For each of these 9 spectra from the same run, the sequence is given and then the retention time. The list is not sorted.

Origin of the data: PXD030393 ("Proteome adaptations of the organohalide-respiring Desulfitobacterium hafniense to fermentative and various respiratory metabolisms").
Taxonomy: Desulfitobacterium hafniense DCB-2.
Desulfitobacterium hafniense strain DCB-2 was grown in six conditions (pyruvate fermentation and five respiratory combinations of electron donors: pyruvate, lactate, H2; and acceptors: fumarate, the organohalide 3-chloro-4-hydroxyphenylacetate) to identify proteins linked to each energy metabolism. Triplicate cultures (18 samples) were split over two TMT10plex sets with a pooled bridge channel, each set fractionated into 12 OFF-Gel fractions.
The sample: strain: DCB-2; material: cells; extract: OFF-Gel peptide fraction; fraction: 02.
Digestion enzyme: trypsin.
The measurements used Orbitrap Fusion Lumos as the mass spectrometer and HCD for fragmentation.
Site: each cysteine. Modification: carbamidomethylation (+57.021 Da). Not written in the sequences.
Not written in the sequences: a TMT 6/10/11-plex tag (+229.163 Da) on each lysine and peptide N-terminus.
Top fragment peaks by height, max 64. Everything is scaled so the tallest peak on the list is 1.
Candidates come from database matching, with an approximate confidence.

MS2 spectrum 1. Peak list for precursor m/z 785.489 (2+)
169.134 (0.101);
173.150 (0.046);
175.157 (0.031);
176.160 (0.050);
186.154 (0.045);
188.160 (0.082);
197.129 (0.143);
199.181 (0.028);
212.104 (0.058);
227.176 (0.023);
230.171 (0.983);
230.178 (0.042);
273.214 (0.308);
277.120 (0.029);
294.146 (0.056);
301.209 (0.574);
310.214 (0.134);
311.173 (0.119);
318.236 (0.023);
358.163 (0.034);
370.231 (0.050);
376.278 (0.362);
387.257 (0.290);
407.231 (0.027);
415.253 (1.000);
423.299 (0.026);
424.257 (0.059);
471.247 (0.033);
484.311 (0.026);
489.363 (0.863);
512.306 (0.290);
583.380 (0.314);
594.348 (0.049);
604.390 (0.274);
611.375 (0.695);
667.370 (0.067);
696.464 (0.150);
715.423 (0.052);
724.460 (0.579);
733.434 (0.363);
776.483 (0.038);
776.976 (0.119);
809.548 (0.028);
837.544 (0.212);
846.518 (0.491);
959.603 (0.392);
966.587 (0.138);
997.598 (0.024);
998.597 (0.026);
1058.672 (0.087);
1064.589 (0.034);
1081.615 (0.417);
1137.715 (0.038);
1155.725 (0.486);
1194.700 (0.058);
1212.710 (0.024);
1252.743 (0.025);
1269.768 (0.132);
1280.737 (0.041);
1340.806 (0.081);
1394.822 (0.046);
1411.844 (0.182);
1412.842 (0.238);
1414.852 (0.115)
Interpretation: ANPVIIEDLK (confident)
Explained peaks:
- 169.134: internal PV-CO
- 197.129: internal PV
- 199.181: internal II-CO
- 212.104: internal NP
- 227.176: internal II
- 230.171: intact tag
- 273.214: a_1
- 301.209: b_1
- 310.214: internal PVI
- 311.173: internal NPV
- 358.163: internal IED
- 376.278: y_1
- 387.257: a_2
- 415.253: b_2
- 423.299: internal PVII
- 424.257: internal NPVI
- 471.247: internal IIED
- 484.311: a_3
- 489.363: y_2
- 512.306: b_3
- 583.380: a_4
- 594.348: b_4-NH3
- 604.390: y_3
- 611.375: b_4
- 667.370: internal PVIIED
- 696.464: a_5
- 715.423: y_4-H2O
- 724.460: b_5
- 733.434: y_4
- 776.483: parent-H2O++
- 776.976: parent-NH3++
- 809.548: a_6
- 837.544: b_6
- 846.518: y_5
- 959.603: y_6
- 966.587: b_7
- 1058.672: y_7
- 1064.589: b_8-NH3
- 1081.615: b_8
- 1137.715: y_8-H2O
- 1155.725: y_8
- 1194.700: b_9
- 1252.743: y_9-NH3
- 1269.768: y_9
RT (min): 96.1

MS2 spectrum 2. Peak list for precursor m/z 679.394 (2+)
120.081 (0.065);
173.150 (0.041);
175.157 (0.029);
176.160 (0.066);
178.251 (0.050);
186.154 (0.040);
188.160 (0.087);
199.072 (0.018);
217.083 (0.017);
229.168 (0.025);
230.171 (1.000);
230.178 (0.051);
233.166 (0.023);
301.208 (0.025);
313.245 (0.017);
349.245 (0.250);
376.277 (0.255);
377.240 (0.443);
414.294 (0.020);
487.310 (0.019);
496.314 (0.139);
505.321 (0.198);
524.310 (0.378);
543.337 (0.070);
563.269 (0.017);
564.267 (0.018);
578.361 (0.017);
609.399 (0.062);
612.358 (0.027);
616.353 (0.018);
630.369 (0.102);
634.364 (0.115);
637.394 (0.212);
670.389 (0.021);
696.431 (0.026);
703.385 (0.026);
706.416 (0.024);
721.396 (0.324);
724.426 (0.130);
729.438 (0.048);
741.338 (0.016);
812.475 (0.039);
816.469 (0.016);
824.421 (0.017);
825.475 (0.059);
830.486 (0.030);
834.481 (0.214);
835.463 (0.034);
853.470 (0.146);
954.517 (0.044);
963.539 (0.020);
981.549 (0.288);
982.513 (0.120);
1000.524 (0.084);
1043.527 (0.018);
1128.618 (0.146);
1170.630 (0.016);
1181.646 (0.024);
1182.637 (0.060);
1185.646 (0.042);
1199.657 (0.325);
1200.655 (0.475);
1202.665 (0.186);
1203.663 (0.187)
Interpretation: FFLSEEK (confident)
Explained peaks:
- 120.081: imm(F)
- 199.072: internal SE-H2O
- 217.083: internal SE
- 230.171: intact tag
- 349.245: a_1
- 376.277: y_1
- 377.240: b_1
- 487.310: y_2-H2O
- 496.314: a_2
- 505.321: y_2
- 524.310: b_2
- 609.399: a_3
- 616.353: y_3-H2O
- 634.364: y_3
- 637.394: b_3
- 670.389: parent-H2O++
- 696.431: a_4
- 703.385: y_4-H2O
- 706.416: b_4-H2O
- 721.396: y_4
- 724.426: b_4
- 816.469: y_5-H2O
- 825.475: a_5
- 834.481: y_5
- 835.463: b_5-H2O
- 853.470: b_5
- 954.517: a_6
- 963.539: y_6-H2O
- 981.549: y_6
- 982.513: b_6
RT (min): 94.5

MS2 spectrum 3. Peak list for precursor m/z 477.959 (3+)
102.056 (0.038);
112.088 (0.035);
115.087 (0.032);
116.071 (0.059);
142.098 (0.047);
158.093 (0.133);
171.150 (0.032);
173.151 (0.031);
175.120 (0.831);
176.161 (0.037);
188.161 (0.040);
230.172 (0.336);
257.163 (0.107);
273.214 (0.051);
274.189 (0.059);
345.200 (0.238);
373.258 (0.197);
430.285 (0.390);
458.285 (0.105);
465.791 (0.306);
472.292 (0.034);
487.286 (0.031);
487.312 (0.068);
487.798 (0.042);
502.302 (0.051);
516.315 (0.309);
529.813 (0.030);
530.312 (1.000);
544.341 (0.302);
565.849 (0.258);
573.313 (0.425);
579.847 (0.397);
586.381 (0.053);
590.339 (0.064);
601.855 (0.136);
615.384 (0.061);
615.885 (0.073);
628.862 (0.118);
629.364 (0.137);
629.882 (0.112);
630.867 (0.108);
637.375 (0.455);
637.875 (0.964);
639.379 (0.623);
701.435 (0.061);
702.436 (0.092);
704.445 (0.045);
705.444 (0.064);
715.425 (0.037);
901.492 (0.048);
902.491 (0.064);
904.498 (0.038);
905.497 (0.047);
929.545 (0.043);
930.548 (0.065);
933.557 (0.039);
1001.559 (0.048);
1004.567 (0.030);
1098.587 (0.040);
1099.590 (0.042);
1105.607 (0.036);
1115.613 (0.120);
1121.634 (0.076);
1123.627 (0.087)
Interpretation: DLDKEVVR (confident)
Explained peaks:
- 102.056: imm(E)
- 112.088: imm(R-NH3)
- 158.093: y_1-NH3
- 175.120: y_1
- 230.172: intact tag
- 257.163: y_2-NH3
- 274.189: y_2
- 345.200: b_1
- 373.258: y_3
- 430.285: y_5++
- 458.285: b_2
- 465.791: b_4++
- 487.312: internal KE
- 487.798: y_6++
- 502.302: y_4
- 530.312: b_5++
- 544.341: y_7++
- 573.313: b_3
- 579.847: b_6++
- 586.381: internal LDK
- 715.425: internal LDKE
RT (min): 65.4

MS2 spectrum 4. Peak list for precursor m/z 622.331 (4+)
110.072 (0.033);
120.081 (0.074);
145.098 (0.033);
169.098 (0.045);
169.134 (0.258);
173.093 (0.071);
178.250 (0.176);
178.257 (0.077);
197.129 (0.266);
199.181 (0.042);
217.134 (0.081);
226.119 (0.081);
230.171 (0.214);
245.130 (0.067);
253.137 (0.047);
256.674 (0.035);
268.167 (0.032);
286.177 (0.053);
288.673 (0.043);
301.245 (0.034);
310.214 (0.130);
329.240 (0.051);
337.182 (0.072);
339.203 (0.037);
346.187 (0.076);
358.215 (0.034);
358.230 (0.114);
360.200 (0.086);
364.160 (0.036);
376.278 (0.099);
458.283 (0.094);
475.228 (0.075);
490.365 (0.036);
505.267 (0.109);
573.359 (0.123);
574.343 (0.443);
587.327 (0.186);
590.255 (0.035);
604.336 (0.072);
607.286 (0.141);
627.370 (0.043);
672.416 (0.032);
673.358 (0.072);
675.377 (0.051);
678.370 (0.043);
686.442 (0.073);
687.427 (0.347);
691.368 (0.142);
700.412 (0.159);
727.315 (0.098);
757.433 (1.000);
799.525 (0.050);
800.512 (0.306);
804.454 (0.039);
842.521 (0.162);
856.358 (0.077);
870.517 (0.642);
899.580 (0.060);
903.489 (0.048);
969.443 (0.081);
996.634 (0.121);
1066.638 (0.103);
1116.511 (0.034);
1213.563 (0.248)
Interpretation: QM[+15.9949]VSIATALIPFLEHDDANR (confident)
Explained peaks:
- 110.072: imm(H)
- 120.081: imm(F)
- 230.171: intact tag
- 358.230: b_1
- 360.200: y_3
- 364.160: y_6++
- 475.228: y_4
- 505.267: b_2
- 590.255: y_5
- 604.336: b_3
- 607.286: y_10++
- 627.370: b_4-CH4SO
- 673.358: b_4-H2O
- 691.368: b_4
- 727.315: y_6
- 804.454: b_5
- 856.358: y_7
- 969.443: y_8
- 1116.511: y_9
- 1213.563: y_10
RT (min): 117.0

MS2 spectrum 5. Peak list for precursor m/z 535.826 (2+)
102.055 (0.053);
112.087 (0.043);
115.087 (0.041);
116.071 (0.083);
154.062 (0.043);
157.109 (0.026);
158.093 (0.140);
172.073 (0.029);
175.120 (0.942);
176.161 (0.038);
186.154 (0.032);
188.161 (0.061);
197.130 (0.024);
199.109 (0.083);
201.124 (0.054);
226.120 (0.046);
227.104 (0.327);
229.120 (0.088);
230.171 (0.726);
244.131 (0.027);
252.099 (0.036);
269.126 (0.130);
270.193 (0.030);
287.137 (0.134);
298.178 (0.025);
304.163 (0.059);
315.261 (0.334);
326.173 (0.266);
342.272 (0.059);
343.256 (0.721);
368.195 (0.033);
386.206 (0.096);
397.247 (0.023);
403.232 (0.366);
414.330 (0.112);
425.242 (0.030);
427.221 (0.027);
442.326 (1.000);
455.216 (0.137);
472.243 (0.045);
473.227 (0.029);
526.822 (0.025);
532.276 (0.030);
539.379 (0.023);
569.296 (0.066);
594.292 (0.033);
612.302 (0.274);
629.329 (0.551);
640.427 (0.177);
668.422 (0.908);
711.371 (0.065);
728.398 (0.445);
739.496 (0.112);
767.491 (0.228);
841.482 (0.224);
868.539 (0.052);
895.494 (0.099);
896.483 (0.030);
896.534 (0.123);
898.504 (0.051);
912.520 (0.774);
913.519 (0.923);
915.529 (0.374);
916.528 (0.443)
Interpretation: IVPEVER (confident)
Explained peaks:
- 102.055: imm(E)
- 112.087: imm(R-NH3)
- 157.109: y_1-H2O
- 158.093: y_1-NH3
- 175.120: y_1
- 197.130: internal VP
- 199.109: internal PE-CO
- 201.124: internal EV-CO
- 227.104: internal PE
- 229.120: internal EV
- 230.171: intact tag
- 287.137: y_2-NH3
- 304.163: y_2
- 315.261: a_1
- 326.173: internal VPE
- 343.256: b_1
- 386.206: y_3-NH3
- 403.232: y_3
- 414.330: a_2
- 425.242: internal VPEV
- 442.326: b_2
- 455.216: internal PEVE
- 526.822: parent-H2O++
- 532.276: y_4
- 539.379: b_3
- 612.302: y_5-NH3
- 629.329: y_5
- 640.427: a_4
- 668.422: b_4
- 711.371: y_6-NH3
- 728.398: y_6
- 739.496: a_5
- 767.491: b_5
- 868.539: a_6
- 896.534: b_6
RT (min): 72.8

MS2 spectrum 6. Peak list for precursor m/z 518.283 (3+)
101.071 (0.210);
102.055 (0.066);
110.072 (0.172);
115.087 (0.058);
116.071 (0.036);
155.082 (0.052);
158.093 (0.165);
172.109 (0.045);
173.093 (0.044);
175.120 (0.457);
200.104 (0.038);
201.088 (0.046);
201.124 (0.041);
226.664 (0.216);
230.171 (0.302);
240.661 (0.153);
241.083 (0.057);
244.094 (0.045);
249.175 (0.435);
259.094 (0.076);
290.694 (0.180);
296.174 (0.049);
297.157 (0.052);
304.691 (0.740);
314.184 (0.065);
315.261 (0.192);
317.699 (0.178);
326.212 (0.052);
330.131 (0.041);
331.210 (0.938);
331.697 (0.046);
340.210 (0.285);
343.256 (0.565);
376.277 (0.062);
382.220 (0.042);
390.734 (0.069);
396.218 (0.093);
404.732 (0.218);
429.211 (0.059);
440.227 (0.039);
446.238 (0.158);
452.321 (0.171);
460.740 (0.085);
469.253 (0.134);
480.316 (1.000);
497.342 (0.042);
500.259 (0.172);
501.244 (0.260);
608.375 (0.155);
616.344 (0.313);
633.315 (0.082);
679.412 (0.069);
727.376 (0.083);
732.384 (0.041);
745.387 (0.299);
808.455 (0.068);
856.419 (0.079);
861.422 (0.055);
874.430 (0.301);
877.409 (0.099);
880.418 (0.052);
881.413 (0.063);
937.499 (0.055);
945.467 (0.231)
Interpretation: IHQAEEVADGVR (confident)
Explained peaks:
- 101.071: imm(Q)
- 102.055: imm(E)
- 110.072: imm(H)
- 158.093: y_1-NH3
- 172.109: internal QA-CO
- 173.093: internal AE-CO
- 175.120: y_1
- 200.104: internal QA
- 201.088: internal AE
- 230.171: intact tag
- 240.661: b_2++
- 241.083: internal EE-H2O
- 244.094: internal ADG
- 259.094: internal EE
- 296.174: b_3-NH3++
- 304.691: b_3++
- 314.184: y_3-NH3
- 315.261: a_1
- 330.131: internal AEE
- 331.210: y_3
- 331.697: b_4-NH3++
- 340.210: b_4++
- 343.256: b_1
- 396.218: b_5-NH3++
- 404.732: b_5++
- 429.211: y_4-NH3
- 446.238: y_4
- 452.321: a_2
- 460.740: b_6-NH3++
- 469.253: b_6++
- 480.316: b_2
- 608.375: b_3
- 616.344: y_6
- 679.412: b_4
- 727.376: y_7-H2O
- 745.387: y_7
- 808.455: b_5
- 856.419: y_8-H2O
- 874.430: y_8
- 937.499: b_6
- 945.467: y_9
RT (min): 64.1

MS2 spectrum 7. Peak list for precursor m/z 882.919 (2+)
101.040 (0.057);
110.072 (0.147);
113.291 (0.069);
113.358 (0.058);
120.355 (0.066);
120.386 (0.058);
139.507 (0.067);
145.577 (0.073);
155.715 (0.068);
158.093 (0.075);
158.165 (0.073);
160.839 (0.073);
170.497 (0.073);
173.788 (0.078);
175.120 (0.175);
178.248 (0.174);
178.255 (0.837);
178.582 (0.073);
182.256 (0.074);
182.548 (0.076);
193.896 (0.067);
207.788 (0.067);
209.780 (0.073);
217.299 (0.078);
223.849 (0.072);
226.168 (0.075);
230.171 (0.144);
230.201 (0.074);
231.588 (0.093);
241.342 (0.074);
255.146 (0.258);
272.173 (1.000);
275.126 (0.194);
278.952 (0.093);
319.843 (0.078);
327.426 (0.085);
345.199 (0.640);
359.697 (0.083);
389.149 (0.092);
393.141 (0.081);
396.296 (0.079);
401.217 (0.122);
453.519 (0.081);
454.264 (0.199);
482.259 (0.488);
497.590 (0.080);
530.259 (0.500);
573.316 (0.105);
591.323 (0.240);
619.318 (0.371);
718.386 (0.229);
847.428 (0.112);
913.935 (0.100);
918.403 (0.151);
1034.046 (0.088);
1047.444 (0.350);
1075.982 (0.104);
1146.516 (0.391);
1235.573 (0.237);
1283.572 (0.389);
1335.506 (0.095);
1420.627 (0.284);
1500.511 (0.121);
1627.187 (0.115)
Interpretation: DHHVECIDEEPR (confident)
Explained peaks:
- 110.072: imm(H)
- 158.093: y_1-NH3
- 175.120: y_1
- 230.171: intact tag
- 255.146: y_2-NH3
- 272.173: y_2
- 275.126: internal HH
- 345.199: b_1
- 389.149: internal VEC
- 401.217: y_3
- 454.264: a_2
- 482.259: b_2
- 530.259: y_4
- 591.323: a_3
- 619.318: b_3
- 718.386: b_4
- 847.428: b_5
- 918.403: y_7
- 1047.444: y_8
- 1146.516: y_9
- 1235.573: b_8
- 1283.572: y_10
- 1420.627: y_11
RT (min): 47.9

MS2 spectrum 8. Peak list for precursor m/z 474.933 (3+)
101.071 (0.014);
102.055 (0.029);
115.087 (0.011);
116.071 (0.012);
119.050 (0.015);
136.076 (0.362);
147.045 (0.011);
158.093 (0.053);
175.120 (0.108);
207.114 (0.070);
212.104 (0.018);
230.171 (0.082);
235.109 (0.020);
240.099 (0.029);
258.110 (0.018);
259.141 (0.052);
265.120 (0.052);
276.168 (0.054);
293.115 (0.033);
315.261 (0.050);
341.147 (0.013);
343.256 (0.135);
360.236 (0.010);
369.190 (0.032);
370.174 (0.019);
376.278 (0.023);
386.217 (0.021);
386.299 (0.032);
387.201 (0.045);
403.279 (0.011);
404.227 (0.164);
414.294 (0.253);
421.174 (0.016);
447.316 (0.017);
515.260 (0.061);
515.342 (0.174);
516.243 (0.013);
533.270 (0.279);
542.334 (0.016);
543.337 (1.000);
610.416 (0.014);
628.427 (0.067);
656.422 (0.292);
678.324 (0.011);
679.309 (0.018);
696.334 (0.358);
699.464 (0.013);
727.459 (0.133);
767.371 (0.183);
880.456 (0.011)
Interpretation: LAEIAYEQTR (confident)
Explained peaks:
- 101.071: imm(Q)
- 102.055: imm(E)
- 136.076: imm(Y)
- 158.093: y_1-NH3
- 175.120: y_1
- 207.114: internal AY-CO
- 230.171: intact tag
- 235.109: internal AY
- 240.099: internal EQ-H2O
- 258.110: internal EQ
- 259.141: y_2-NH3
- 265.120: internal YE-CO
- 276.168: y_2
- 293.115: internal YE
- 315.261: a_1
- 343.256: b_1
- 386.217: y_3-H2O
- 386.299: a_2
- 387.201: y_3-NH3
- 404.227: y_3
- 414.294: b_2
- 421.174: internal YEQ
- 515.260: y_4-H2O
- 515.342: a_3
- 516.243: y_4-NH3
- 533.270: y_4
- 543.337: b_3
- 628.427: a_4
- 656.422: b_4
- 678.324: y_5-H2O
- 679.309: y_5-NH3
- 696.334: y_5
- 699.464: a_5
- 727.459: b_5
- 767.371: y_6
- 880.456: y_7
RT (min): 80.2

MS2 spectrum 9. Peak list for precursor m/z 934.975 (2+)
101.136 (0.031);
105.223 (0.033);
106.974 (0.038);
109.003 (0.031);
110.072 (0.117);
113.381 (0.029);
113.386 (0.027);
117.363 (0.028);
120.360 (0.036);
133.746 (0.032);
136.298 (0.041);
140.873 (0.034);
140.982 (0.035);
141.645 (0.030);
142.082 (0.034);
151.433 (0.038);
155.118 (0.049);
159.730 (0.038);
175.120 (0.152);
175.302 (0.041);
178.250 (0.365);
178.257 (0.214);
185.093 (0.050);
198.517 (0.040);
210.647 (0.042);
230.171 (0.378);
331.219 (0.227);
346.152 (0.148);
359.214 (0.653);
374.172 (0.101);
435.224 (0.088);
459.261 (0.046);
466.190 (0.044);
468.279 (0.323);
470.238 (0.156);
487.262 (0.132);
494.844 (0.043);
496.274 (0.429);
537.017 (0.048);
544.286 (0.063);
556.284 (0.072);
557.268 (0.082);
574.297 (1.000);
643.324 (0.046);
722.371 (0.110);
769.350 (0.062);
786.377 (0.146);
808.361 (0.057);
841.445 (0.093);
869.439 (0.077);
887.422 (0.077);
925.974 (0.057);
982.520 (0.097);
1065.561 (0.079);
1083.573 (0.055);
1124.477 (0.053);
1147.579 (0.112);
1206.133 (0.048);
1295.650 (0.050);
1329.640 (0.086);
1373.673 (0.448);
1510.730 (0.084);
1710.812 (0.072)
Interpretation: EHPEFLTPDSPSQR (confident)
Explained peaks:
- 110.072: imm(H)
- 175.120: y_1
- 185.093: internal SP
- 230.171: intact tag
- 331.219: a_1
- 359.214: b_1
- 374.172: internal PEF
- 459.261: internal FLTP
- 468.279: a_2
- 470.238: y_4-NH3
- 487.262: y_4
- 496.274: b_2
- 556.284: y_5-H2O
- 557.268: y_5-NH3
- 574.297: y_5
- 722.371: b_4
- 769.350: y_7-NH3
- 786.377: y_7
- 841.445: a_5
- 869.439: b_5
- 887.422: y_8
- 925.974: parent-H2O++
- 982.520: b_6
- 1065.561: b_7-H2O
- 1083.573: b_7
- 1147.579: y_10
- 1295.650: b_9
- 1373.673: y_12
- 1510.730: y_13
RT (min): 67.1